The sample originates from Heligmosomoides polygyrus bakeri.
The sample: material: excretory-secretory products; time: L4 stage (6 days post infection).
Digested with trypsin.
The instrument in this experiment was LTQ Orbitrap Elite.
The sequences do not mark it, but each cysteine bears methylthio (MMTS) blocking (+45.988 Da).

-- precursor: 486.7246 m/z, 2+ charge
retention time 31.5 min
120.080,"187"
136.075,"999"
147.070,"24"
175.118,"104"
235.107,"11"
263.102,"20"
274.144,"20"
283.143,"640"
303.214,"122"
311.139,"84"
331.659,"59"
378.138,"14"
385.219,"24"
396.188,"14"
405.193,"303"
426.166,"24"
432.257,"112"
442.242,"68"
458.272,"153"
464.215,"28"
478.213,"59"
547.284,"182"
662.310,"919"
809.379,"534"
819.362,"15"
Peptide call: YFDDEKR [99%]
PTMs: none; Formula: C43H61N11O15; Calculated monoisotopic mass: 971.4349 Da; Mass error: -0.2 ppm; Bonds covered: 6 of 6; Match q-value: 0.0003; Order taken from the database: none
Annotation: 175.118 y1+, 303.214 y2+, 432.257 y3+, 547.284 y4+, 274.144 y4++, 662.310 y5+, 331.659 y5++, 809.379 y6+, 405.193 y6++, 311.139 b2+, 426.166 b3+, 396.188 y6-H2O++, 283.143 a2+, 478.213 precursor-NH3++, 235.107 int FD-CO, 263.102 int FD, 120.080 imm. F, 136.075 imm. Y